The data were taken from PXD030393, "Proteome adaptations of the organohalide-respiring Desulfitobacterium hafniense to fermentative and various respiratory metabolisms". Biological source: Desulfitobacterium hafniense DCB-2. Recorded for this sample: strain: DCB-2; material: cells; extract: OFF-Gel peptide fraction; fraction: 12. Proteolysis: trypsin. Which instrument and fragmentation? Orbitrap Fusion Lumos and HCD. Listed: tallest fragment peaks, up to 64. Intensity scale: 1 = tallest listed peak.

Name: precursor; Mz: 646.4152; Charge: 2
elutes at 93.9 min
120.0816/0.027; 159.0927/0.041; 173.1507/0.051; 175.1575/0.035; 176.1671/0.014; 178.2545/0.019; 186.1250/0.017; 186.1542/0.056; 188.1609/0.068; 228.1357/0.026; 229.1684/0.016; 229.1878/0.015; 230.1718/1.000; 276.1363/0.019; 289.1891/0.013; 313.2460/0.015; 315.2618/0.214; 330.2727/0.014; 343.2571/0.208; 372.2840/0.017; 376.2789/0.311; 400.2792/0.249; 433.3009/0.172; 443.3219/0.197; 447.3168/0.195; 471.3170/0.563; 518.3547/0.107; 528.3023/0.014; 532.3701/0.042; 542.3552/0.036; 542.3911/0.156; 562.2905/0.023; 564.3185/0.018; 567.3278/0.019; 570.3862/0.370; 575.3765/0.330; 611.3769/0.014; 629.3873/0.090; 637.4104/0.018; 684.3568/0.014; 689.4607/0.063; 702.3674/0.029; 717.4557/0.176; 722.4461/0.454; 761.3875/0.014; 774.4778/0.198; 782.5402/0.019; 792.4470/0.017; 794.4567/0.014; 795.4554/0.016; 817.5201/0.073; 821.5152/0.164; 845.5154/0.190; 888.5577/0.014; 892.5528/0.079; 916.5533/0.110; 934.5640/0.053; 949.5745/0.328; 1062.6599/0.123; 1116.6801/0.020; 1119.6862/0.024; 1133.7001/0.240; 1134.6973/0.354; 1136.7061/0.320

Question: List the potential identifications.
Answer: (tmt)-LGAVFGAAK(tmt)
ID confidence: 0.99
Also possible: none

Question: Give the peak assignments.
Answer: y1 = 376.2789, y2 = 447.3168, y3 = 518.3547, y4 = 575.3765, y5 = 722.4461, y6 = 821.5152, y7 = 892.5528, y8 = 949.5745, b1 = 343.2571, b2 = 400.2792, b3 = 471.3170, b4 = 570.3862, b5 = 717.4557, b6 = 774.4778, b7 = 845.5154, b8 = 916.5533, a1 = 315.2618, a2 = 372.2840, a3 = 443.3219, a4 = 542.3911, a5 = 689.4607, a7 = 817.5201, a8 = 888.5577, prec-H2O^2 = 637.4104, int GAV = 228.1357, int FGA = 276.1363, immonium F = 120.0816, tag ion = 230.1718

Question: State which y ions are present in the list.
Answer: y1, y2, y3, y4, y5, y6, y7 and y8.